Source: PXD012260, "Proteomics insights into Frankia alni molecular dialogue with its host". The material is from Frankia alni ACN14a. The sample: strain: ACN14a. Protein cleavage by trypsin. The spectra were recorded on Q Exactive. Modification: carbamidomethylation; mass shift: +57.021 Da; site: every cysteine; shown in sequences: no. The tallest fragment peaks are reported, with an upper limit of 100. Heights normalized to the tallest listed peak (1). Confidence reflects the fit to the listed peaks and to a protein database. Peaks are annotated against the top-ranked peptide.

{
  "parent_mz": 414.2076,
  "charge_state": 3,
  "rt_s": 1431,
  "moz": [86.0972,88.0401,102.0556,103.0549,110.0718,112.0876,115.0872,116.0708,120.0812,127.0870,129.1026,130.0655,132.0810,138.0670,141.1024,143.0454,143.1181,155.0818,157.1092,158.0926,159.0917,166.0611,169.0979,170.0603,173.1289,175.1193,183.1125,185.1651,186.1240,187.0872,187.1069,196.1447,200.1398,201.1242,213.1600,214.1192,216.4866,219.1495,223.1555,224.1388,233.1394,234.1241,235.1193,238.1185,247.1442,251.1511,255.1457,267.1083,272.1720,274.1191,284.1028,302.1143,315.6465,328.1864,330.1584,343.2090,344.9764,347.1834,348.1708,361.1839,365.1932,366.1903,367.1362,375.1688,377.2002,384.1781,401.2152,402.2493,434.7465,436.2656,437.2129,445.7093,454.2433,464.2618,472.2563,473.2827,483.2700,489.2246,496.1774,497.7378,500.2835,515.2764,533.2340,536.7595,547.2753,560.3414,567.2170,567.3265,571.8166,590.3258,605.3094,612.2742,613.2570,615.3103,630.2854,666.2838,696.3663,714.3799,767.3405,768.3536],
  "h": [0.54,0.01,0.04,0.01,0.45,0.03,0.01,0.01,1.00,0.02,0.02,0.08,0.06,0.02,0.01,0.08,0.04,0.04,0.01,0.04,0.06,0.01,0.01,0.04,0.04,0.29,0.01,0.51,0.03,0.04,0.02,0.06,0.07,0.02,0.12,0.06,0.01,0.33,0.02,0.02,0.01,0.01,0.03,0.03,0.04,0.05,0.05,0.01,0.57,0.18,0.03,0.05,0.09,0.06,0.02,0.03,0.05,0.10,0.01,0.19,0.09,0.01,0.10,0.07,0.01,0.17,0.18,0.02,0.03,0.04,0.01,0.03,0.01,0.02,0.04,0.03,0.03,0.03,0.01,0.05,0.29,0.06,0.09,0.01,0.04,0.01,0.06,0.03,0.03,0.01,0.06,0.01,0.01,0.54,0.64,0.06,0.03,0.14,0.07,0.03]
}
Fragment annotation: imm. F 120.0812, y6 630.2854, imm. L/I 86.0972, imm. H 110.0718, a2 219.1495, y1 175.1193, b3 361.1839, y7^2 384.1781, internal-NLH 365.1932, y6^2 315.6465, y5 533.2340, y7-H2O^2 375.1688, y7 767.3405, internal-VN 214.1192, internal-LH 251.1511, y9^2 497.7378, b2 247.1442, internal-PG 155.0818, y10^2 547.2753, imm. E 102.0556, y1-NH3 158.0926, internal-HP 235.1193, imm. R-NH3 112.0876, internal-VN-CO 186.1240, y9-NH3^2 489.2246, internal-VNLH 464.2618, internal-PG-CO 127.0870, internal-LH-CO 223.1555, y1-H2O 157.1092, y6-H2O 612.2742, y6-NH3 613.2570, imm. D 88.0401
Sequence: FVNLHPGDGER (0.99)
Mass error: +1.1 ppm
Cleavages seen: 7 of 10
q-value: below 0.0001
Neutral mass: 1239.601 Da
Stretches of unproven order: G7-E10
Looks chimeric with: IVDVPER (2+, m/z 414.23): b2 213.1600, b3 328.1864, y3 401.2152, y4 500.2835, y5 615.3103, y6 714.3799